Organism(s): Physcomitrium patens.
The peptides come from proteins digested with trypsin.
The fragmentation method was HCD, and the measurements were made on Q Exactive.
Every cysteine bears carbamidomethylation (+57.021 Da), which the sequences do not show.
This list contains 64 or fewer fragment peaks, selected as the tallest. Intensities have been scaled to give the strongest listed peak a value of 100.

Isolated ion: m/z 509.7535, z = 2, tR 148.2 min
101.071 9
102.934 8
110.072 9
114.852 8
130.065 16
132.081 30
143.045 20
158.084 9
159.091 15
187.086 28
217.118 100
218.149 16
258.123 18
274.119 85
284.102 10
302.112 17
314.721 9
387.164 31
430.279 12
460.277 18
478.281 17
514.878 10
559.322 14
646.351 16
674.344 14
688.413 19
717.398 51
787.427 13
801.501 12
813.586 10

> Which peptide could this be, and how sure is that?
DWAWELAK
Confidence in the match: 98%
Also possible: n/a

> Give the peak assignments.
imm(W): 159.091
y2: 218.149
a2: 274.119
b2-H2O: 284.102
b2: 302.112
int AWE: 387.164
y4: 460.277
y5: 646.351
y6: 717.398

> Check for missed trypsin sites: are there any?
Missed cleavages: none.